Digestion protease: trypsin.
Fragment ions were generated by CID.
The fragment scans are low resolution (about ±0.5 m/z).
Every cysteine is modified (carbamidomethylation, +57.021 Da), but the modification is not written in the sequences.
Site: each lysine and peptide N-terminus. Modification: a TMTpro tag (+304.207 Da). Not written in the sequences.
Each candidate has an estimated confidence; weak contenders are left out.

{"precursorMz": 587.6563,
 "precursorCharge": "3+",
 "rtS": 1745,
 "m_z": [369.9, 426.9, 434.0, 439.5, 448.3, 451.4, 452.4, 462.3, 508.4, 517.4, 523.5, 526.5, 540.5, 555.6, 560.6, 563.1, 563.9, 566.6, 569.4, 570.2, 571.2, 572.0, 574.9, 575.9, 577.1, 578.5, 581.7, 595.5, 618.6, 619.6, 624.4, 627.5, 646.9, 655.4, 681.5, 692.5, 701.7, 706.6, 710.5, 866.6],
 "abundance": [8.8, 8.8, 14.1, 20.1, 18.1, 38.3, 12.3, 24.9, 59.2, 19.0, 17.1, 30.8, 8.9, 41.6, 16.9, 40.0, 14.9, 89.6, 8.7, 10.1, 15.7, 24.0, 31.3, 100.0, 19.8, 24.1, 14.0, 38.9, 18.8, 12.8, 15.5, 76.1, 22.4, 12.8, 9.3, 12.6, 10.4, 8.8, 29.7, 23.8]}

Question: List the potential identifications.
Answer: FATGGQGQDSGK
Assignment confidence: 99%

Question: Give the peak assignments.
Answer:
m/z 434.0: b6^2+
m/z 448.3: y6^2+
m/z 451.4: y1
m/z 462.3: b7^2+
m/z 508.4: y2
m/z 517.4: b8-H2O^2+
m/z 523.5: b2
m/z 526.5: b8^2+
m/z 569.4: y9^2+
m/z 574.9: b9-H2O^2+
m/z 595.5: y3
m/z 624.4: b3
m/z 627.5: b10^2+
m/z 655.4: y11^2+
m/z 681.5: b4
m/z 692.5: y4-H2O
m/z 710.5: y4
m/z 866.6: b6